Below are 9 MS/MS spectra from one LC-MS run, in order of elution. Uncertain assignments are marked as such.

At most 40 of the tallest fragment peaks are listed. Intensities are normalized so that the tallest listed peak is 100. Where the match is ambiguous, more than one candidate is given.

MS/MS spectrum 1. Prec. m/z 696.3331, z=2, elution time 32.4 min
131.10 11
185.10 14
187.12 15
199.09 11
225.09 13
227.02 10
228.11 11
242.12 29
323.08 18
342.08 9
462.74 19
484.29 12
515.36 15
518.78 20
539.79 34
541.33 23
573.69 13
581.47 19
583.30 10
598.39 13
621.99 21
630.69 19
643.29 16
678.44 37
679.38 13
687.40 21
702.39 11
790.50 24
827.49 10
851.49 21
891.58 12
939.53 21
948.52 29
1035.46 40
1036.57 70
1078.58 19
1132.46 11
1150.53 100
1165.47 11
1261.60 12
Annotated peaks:
185.10	y1+ +R(+10)
515.36	y4+ +C(cam)VA
643.29	y5+ +Q
790.50	y6+ +F
891.58	y7+ +T
948.52	y8+ +G
1035.46	y9+ +S
1150.53	y10+ +D
242.12	b2+ +LQ
1132.46	y10-H2O+
1261.60	y11-NH3+
225.09	b2-NH3+
484.29	b5-NH3+
687.40	precursor-H2O++
Candidate: LQDSGTFQC(cam)VAR(+10)
Est. probability: 99%
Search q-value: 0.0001
Protein's organism: Homo sapiens

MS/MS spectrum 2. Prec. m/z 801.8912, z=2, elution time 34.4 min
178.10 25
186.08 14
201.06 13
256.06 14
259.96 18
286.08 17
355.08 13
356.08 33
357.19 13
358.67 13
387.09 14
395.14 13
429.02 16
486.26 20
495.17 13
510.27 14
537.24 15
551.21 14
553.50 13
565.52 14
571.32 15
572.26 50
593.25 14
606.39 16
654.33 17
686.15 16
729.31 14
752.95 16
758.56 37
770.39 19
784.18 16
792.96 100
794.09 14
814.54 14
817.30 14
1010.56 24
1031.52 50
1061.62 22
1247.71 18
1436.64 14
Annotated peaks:
356.08	y3+ +GNR(+10)
572.26	y5+ +SE
1436.64	y13+
654.33	b6+
817.30	b7+ +Y
1031.52	b9+ +VD
1247.71	b11+ +SE
792.96	precursor-H2O++
Candidate: R(+10)GPGLYYVDSEGNR(+10)
Est. probability: 70%

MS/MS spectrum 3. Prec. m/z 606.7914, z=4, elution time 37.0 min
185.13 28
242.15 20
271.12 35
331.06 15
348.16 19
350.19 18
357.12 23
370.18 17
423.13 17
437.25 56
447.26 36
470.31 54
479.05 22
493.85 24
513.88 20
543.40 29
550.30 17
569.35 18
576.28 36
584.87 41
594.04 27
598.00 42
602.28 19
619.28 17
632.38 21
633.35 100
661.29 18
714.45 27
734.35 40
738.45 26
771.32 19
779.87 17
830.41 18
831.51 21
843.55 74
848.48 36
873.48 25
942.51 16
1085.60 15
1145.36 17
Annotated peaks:
185.13	y1+ +R(+10)
348.16	y2+ +Y
447.26	y3+ +V
576.28	y4+ +E
633.35	y5+ +G
734.35	y6+ +T
848.48	y7+ +N
350.19	b3+ +VLH
550.30	b5+ +EA
437.25	b8++ +EGH
493.85	b9++ +I
1085.60	b10+ +V
543.40	b10++
594.04	b11++ +T
738.45	b13++ +C(cam)E
598.00	b16+++ +TNT
830.41	y7-H2O+
584.87	b11-H2O++
779.87	b14-H2O++
661.29	b6-H2O+ or y11-H2O++
873.48	b8+ or y15++
602.28	precursor-H2O++++
Candidate: VLHEAEGHIVTC(cam)ETNTGEVYR(+10)
Est. probability: 99%
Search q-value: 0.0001
Protein's organism: Homo sapiens

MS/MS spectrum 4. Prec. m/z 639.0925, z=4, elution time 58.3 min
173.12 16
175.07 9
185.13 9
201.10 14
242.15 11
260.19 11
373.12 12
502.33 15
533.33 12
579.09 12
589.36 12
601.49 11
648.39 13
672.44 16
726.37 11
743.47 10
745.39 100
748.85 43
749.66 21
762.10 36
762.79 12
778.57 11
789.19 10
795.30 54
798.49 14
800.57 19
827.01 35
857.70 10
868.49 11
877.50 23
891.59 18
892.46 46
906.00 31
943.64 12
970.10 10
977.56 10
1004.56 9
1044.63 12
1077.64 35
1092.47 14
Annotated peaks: nothing assigned
Candidate: unassigned

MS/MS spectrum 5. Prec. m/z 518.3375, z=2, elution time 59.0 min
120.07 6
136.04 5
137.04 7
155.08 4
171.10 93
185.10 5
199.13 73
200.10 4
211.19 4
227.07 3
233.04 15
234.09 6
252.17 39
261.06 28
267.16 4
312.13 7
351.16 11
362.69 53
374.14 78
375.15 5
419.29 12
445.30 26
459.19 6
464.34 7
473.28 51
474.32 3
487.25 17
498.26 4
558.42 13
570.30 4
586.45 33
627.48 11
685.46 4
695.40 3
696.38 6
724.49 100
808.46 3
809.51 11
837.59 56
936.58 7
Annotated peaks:
155.08	y1+ +K(+8)
252.17	y2+ +P
351.16	y3+ +V
464.34	y4+ +L
233.04	y4++
627.48	y5+ +Y
724.49	y6+ +P
362.69	y6++
837.59	y7+ +L
419.29	y7++
936.58	y8+ +V
199.13	b2+ +VV
312.13	b3+ +L
685.46	b6+ +PYL
137.04	y1-H2O+
171.10	a2+
136.04	imm(Y)
Candidate: VVLPYLVPK(+8)
Est. probability: 99%
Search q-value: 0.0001
Protein's organism: Homo sapiens

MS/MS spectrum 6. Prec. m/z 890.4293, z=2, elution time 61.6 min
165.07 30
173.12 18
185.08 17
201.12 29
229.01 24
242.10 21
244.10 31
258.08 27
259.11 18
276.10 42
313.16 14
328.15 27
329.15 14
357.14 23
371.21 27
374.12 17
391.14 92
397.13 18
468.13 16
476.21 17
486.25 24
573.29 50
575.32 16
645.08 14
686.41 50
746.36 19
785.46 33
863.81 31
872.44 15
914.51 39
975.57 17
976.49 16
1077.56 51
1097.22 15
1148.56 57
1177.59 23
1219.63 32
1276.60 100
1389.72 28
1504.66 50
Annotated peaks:
371.21	y3+ +SEK(+8)
573.29	y5+ +SD
686.41	y6+ +L
785.46	y7+ +V
914.51	y8+ +E
1077.56	y9+ +Y
1148.56	y10+ +A
1219.63	y11+ +A
1276.60	y12+ +G
1389.72	y13+ +L
1504.66	y14+ +D
276.10	b2+ +FQ
391.14	b3+ +D
258.08	b2-H2O+
374.12	b3-NH3+
476.21	a4+
486.25	y4+ or b4-H2O+
Candidate: FQDLGAAYEVLSDSEK(+8)
Est. probability: 99%
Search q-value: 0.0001
Protein's organism: Homo sapiens

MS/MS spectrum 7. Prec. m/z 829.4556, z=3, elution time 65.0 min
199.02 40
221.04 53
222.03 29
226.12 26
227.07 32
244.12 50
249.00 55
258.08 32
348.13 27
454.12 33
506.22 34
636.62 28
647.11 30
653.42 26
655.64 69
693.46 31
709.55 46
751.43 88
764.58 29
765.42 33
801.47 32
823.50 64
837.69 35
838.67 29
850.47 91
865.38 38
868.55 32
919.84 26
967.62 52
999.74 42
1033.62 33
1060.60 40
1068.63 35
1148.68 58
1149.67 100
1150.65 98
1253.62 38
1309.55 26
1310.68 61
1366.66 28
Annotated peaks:
226.12	y2+ +AK(+8)
653.42	y6+
868.55	y8+ +SQ
967.62	y9+ +V
1068.63	y10+ +T
751.43	b7+
850.47	b8+ +V
1060.60	b10+ +PL
764.58	y7-NH3+
823.50	precursor-H2O+++
Candidate: VALR(+10)GEDVPLTEQTVSQVLQSAK(+8)
Est. probability: 90%
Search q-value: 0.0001
Protein's organism: Homo sapiens

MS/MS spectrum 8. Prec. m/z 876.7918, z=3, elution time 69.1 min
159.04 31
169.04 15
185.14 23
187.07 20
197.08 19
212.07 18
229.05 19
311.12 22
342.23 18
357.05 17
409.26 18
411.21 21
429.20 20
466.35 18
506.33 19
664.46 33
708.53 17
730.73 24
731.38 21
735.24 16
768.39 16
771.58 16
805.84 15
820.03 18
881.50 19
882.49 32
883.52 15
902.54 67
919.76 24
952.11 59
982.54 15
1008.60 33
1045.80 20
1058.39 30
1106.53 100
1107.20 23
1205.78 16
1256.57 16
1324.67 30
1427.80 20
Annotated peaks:
664.46	y6+
902.54	y17++
952.11	y18++ +V
1008.60	y19++ +I
1058.39	y20++ +V
1106.53	y21++ +P
187.07	b2+ +GE
882.49	b9+
169.04	b2-H2O+
708.53	b7-H2O+
159.04	a2+
883.52	b9+ isotope
Candidate: GEETPVIVGSALC(cam)ALEGR(+10)DPELGLK(+8)
Est. probability: 90%
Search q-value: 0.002
Protein's organism: Homo sapiens

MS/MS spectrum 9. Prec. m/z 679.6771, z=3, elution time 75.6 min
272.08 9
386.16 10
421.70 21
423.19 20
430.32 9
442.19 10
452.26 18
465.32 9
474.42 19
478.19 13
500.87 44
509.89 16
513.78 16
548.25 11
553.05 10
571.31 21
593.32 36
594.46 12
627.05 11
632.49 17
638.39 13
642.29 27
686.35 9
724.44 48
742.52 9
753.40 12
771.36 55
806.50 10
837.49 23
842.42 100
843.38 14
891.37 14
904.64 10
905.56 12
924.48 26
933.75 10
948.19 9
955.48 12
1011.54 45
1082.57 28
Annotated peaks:
423.19	y3+ +FEK
593.32	y5+ +GL
724.44	y6+ +M
837.49	y7+ +L
924.48	y8+ +S
1011.54	y9+ +S
1082.57	y10+ +A
442.19	b4+
571.31	b5+ +E
642.29	b6+ +A
771.36	b7+ +E
842.42	b8+ +A
955.48	b9+ +L
478.19	b9++
513.78	b10++ +A
753.40	b7-H2O+
548.25	b11-H2O++
742.52	b15-H2O++
594.46	y5+ isotope
843.38	b8+ isotope
Candidate: (cam)-VPSTEAEALASSLMGLFEK
Est. probability: 75%

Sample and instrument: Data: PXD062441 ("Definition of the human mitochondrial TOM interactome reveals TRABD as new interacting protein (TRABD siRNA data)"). The biological material was derived from Homo sapiens. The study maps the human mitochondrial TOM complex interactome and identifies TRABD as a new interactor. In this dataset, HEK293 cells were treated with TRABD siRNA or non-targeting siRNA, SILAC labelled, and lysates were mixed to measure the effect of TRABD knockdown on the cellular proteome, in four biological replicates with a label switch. Sample conditions: strain: HEK293 Flp-In T-REx; material: whole cell lysate; medium: SILAC DMEM high glucose with 10% dialyzed FBS; time: 72 h after siRNA transfection; silac mix: TRABD siRNA versus non-targeting siRNA. Proteins were digested with trypsin. Recorded with HCD fragmentation (instrument: Orbitrap Ascend). Expect fragment mass errors of up to 0.5 m/z.